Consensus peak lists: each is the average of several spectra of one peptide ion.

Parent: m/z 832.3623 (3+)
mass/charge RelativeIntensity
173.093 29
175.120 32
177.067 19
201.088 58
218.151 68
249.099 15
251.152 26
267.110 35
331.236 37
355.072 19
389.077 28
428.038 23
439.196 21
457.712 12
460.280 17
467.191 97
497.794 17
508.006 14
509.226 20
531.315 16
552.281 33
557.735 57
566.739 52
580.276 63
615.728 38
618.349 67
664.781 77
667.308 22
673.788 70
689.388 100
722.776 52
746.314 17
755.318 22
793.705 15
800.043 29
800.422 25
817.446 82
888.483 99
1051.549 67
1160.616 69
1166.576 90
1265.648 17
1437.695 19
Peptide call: AEEHISS(+79.97)SHGDVDYAQASAELAK - toss-up, 55%; AEEHISSS(+79.97)HGDVDYAQASAELAK - toss-up, 40%; AEEHIS(+79.97)SSHGDVDYAQASAELAK - long shot, 5%
Same sequence; the site is what is uncertain.
Protein's organism: Escherichia coli
Annotated peaks for the first candidate: y7 689.39; y9 888.48; b4 467.19; y11 1166.58; y8 817.45; b13-H3PO4++ 673.79; y2 218.15; y6 618.35; y10 1051.55; b5 580.28; b2 201.09; b13++ 722.78; b11-H3PO4++ 566.74; b11++ 615.73; y3 331.24; int. EH 267.11; a5 552.28; a2 173.09; int. HI 251.15; y8-NH3 800.42; b14-H3PO4++ 755.32; b6 667.31; a4 439.20; b10-H3PO4++ 509.23; y14 1437.70; y12 1265.65; y4 460.28; y5 531.32; int. EH-H2O 249.10

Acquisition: Derived from Escherichia coli. Fragmentation was carried out by HCD.